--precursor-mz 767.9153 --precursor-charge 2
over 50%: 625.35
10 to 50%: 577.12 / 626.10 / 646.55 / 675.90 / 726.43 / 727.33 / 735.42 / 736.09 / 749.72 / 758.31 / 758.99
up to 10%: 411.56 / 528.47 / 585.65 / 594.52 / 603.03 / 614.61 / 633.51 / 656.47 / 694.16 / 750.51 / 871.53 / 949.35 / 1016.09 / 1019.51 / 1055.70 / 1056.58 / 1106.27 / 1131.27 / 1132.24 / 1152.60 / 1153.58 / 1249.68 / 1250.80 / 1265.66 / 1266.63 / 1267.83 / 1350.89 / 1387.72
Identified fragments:
y6	656.47
y10	1055.70
y10²⁺	528.47
y11	1152.60
y12	1249.68
y12²⁺	625.35
y13²⁺	675.90
b6 or y11²⁺	577.12
precursor-H2O²⁺	758.99
y10 iso1	1056.58
y11 iso1	1153.58
y12 iso1	1250.80
Peptide: SPTPPPSSKPSSIPR
Posterior probability: 99%
Other possibilities: none
Mods: none | Calculated monoisotopic mass: 1533.8151 Da | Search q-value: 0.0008 | Neutral mass: 1533.816 Da | Residues whose order the peaks leave open: S1-P2, P6-K9, P10-R15

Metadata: Organism: Homo sapiens. Experimental condition: strain: MCF-7; material: cells; extract: immunoprecipitate, in-gel trypsin digest. Protease for the digest: trypsin. Fragment m/z values are accurate only to about 0.5.